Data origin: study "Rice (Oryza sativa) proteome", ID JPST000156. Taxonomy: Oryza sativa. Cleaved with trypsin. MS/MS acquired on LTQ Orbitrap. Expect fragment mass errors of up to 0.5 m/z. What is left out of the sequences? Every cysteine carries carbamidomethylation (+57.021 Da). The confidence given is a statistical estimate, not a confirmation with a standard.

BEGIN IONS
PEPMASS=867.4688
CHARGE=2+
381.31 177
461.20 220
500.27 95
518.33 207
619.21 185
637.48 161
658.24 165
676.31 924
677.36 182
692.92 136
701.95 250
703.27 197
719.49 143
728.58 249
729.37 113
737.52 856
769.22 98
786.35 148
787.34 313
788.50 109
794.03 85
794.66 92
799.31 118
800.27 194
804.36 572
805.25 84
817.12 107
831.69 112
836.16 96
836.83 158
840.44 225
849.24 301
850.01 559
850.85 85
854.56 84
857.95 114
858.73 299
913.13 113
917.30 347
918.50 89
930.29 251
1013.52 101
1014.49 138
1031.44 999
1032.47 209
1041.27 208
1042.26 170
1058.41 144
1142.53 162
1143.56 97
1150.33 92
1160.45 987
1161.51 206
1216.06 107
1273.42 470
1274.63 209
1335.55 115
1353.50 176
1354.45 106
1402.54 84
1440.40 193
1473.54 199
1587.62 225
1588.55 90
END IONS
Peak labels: 381.31 y3 +SFK | 518.33 y4 +H | 619.21 y5 +T | 676.31 y6 +G | 804.36 y7 +Q | 917.30 y8 +L | 1031.44 y9 +N | 1160.45 y10 +E | 1273.42 y11 +L | 637.48 y11 2+ | 1402.54 y12 +E | 701.95 y12 2+ | 1473.54 y13 +A | 737.52 y13 2+ | 794.03 y14 2+ +I | 461.20 b4 | 703.27 b6 +LE | 817.12 b7 +N | 930.29 b8 +L | 1058.41 b9 +Q | 1353.50 b12 +GTH | 1587.62 b14 +SF | 658.24 y6-H2O | 1014.49 y9-NH3 | 1142.53 y10-H2O | 799.31 b7-H2O | 800.27 b7-NH3 | 1335.55 b12-H2O | 677.36 y6 iso1 | 805.25 y7 iso1 | 918.50 y8 iso1 | 1032.47 y9 iso1 | 1143.56 y10-H2O iso1 | 1161.51 y10 iso1 | 1354.45 b12 iso1 | 1588.55 b14 iso1
Proposed sequence: FIAELENLQGTHSFK
Certainty: 99%
Calculated monoisotopic mass: 1732.8784 Da
Mass error: +25.7 ppm
Cleavages seen: 13 of 14
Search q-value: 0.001
Precursor neutral mass: 1732.923 Da